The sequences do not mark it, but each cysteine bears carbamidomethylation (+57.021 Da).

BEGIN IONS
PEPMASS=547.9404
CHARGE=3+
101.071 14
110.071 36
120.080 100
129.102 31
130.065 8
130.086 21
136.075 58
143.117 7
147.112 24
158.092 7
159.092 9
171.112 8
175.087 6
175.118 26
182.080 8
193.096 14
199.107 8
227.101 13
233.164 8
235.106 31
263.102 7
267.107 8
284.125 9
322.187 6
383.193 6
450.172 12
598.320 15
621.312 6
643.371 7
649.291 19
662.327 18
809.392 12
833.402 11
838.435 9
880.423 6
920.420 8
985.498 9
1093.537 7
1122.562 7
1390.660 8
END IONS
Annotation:
- immonium H, 110.071
- immonium F, 120.080
- internal-AV-CO, 143.117
- y1-NH3, 158.092
- internal-AV, 171.112
- y1, 175.118
- b2, 267.107
- internal-PDA, 284.125
- internal-PDAV, 383.193
- y3, 450.172
- b6, 649.291
- y5, 662.327
- y6, 809.392
- b8, 833.402
- y7, 880.423
Ranked matches:
  EHPDAVIAFIVCDR [99%]
PTMs: only the fixed ones
Chemical formula: C72H112N20O22S
Theoretical neutral mass: 1640.7981 Da
Precursor mass error: +0.8 ppm
Explained intensity: 45%
Bond coverage: 7 of 13
Residues the ladder does not order: E1-H2, P3-V6, I10-V11, C12-D13

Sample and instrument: For digestion, trypsin was used. The instrument in this experiment was Q Exactive. Peaks come from MaxQuant's processed lists, in which most multiply charged fragments are given as 1+.